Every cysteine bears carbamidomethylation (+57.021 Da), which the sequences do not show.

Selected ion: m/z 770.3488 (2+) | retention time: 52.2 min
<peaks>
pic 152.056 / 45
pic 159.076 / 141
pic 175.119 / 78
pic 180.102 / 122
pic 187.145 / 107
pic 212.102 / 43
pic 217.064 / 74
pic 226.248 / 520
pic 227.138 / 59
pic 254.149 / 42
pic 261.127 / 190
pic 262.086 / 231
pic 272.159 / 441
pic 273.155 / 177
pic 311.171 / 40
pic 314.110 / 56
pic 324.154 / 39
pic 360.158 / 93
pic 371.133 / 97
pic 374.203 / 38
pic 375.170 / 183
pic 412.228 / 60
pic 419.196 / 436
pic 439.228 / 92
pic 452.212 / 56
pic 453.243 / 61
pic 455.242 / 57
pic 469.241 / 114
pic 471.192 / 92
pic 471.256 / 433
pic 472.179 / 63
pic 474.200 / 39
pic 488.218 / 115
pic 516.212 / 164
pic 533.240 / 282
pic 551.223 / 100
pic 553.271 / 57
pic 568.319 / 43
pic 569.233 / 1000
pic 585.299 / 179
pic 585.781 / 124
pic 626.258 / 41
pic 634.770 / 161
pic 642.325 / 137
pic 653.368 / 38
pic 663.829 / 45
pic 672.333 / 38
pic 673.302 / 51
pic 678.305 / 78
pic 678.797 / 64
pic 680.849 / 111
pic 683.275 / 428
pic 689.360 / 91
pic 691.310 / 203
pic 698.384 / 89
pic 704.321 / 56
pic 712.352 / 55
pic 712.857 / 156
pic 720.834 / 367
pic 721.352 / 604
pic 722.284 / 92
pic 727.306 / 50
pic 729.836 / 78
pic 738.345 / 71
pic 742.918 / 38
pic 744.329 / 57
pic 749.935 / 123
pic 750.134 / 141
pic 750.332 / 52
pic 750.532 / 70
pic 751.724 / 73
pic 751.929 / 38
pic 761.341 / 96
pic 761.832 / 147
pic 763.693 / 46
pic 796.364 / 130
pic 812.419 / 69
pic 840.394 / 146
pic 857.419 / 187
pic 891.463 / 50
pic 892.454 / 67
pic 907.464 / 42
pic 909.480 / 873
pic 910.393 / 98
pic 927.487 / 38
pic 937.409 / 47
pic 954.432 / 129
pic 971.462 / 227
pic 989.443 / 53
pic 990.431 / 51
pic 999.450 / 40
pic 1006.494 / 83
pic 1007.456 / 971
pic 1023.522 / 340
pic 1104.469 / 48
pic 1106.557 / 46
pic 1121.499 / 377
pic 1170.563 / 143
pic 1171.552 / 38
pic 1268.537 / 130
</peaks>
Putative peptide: SALM[+15.9949]NPNLNPTGS[+79.9663]K
Probability correct: 0.99
Modified residues: oxidation on M4 and phosphorylation on S13
Mass error: +2.0 ppm
Intensity explained: 73%
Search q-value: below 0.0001
Labelled peaks: 159.076 [b2+], 212.102 [internal NP], 254.149 [b3-H2O+], 261.127 [internal LM[+15.9949]], 262.086 [internal M[+15.9949]N], 272.159 [b3+], 273.155 [y3-H3PO4+], 314.110 [y2+], 371.133 [y3+], 374.203 [y4-H3PO4+], 375.170 [internal LM[+15.9949]N], 419.196 [b4+], 439.228 [internal NPNL], 455.242 [y9-H3PO4++], 469.241 [b5-CH4SO+], 471.256 [y5-H3PO4+], 472.179 [y4+], 516.212 [b5-NH3+], 533.240 [b5+], 551.223 [y5-H2O+], 569.233 [y5+], 585.299 [y6-H3PO4+], 585.781 [y11-H3PO4++], 626.258 [y11-NH3++], 634.770 [y11++], 642.325 [y12-H3PO4++], 683.275 [y6+], 691.310 [y12++], 698.384 [y7-H3PO4+], 721.352 [prec-H3PO4++], 727.306 [b7-NH3+], 738.345 [prec-CH4SO++], 744.329 [b7+], 761.341 [prec-H2O++], 761.832 [prec-NH3++], 796.364 [y7+], 812.419 [y8-H3PO4+], 840.394 [b8-NH3+], 857.419 [b8+], 907.464 [b9-CH4SO+], 909.480 [y9-H3PO4+], 910.393 [y8+], 954.432 [b9-NH3+], 971.462 [b9+], 989.443 [y9-H2O+], 990.431 [y9-NH3+], 1007.456 [y9+], 1023.522 [y10-H3PO4+], 1104.469 [y10-NH3+], 1121.499 [y10+], 1170.563 [y11-H3PO4+], 1268.537 [y11+]

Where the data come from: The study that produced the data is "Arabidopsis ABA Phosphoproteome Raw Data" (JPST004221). Taxon: Arabidopsis thaliana. Conditions of this sample: strain: Col-0; genotype: wild type; material: root; treatment: abscisic acid (ABA); dose: 50 µM; time: 0 min; extract: phosphopeptide enrichment (HAMMOC). Digested with trypsin. Recorded with HCD fragmentation (instrument: Q Exactive).